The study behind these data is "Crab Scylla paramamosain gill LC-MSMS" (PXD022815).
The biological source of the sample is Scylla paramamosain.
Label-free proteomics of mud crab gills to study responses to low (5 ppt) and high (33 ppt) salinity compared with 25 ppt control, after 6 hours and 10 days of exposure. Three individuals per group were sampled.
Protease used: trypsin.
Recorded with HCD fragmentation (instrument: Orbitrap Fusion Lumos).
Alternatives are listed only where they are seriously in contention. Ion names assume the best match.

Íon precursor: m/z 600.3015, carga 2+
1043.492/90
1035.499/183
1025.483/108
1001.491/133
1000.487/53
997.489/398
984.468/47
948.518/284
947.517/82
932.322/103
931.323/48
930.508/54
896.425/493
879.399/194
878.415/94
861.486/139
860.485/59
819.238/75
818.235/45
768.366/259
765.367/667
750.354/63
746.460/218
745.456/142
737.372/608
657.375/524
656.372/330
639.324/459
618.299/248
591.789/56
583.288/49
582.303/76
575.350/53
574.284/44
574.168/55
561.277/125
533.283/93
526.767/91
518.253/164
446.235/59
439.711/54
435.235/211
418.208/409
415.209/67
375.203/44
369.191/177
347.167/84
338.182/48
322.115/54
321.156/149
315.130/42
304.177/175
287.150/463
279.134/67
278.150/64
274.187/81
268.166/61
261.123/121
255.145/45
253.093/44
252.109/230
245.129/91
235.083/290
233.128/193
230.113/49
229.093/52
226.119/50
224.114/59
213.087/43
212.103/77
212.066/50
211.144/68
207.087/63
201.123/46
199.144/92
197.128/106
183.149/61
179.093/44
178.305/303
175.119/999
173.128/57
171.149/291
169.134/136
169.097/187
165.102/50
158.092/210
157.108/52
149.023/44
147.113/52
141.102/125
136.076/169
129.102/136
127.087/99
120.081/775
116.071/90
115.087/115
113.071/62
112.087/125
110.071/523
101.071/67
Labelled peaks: 175.119 = y1, 338.182 = y2, 435.235 = y3, 582.303 = y4, 639.324 = y5, 768.366 = y6, 896.425 = y7, 526.767 = y8²⁺, 304.177 = b2, 561.277 = b4, 618.299 = b5, 765.367 = b6, 1025.483 = b8, 157.108 = y1-H2O, 158.092 = y1-NH3, 321.156 = y2-NH3, 418.208 = y3-NH3, 750.354 = y6-H2O, 878.415 = y7-H2O, 879.399 = y7-NH3, 439.711 = y7-H2O²⁺, 1035.499 = y8-NH3, 518.253 = y8-NH3²⁺, 287.150 = b2-NH3, 415.209 = b3-NH3, 533.283 = a4, 737.372 = a6, 997.489 = a8, 591.789 = parent-NH3²⁺, 233.128 = int. PY-CO, 245.129 = int. FP, 261.123 = int. PY, 315.130 = int. QEG, 101.071 = imm(Q), 112.087 = imm(R-NH3), 120.081 = imm(F), 136.076 = imm(Y)
Peptide call: FRQEGFPYR
Certainty: 0.99
Close rivals: none close
Elemental formula: C56H78N16O14; Monoisotopic mass: 1198.5883 Da; Explained intensity: 56%; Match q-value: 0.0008; Precursor neutral mass: 1198.588 Da; Stretches of unproven order: none